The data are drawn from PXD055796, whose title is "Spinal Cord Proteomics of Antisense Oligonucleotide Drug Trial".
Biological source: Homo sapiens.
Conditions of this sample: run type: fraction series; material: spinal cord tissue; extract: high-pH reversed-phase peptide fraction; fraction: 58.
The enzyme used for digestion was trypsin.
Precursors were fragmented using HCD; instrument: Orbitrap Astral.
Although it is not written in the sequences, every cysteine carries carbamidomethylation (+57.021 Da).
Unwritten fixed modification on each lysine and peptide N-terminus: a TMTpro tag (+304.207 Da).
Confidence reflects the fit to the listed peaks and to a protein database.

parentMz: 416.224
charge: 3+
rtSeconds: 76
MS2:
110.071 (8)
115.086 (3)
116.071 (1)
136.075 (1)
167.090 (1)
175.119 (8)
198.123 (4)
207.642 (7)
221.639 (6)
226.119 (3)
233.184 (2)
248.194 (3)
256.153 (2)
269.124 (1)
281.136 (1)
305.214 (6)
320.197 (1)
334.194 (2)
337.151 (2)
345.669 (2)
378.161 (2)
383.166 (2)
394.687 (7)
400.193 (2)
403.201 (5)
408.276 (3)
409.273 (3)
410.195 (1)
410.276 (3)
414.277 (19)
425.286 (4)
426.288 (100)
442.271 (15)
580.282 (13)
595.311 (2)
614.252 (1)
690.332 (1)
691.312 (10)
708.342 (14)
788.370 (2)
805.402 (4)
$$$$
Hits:
* HPQYNQR	90%
Molecular formula: C48[13C]7H84N16[15N]2O15
Intensity explained: 46%
Source protein: Cathepsin G (CTSG, P08311)
Protein positions: 97-103
Stretches of unproven order: Y4-Q6
Matched peaks: 110.07: imm H, 136.08: imm Y, 175.12: y1, 198.12: int(PQ-CO), 221.64: b1++, 226.12: int(PQ), 305.21: intact tag, 334.19: b3++, 394.69: y6-NH3++, 400.19: y3-NH3, 403.20: y6++, 414.28: a1, 442.27: b1, 580.28: y4, 691.31: y5-NH3, 708.34: y5, 788.37: y6-NH3, 805.40: y6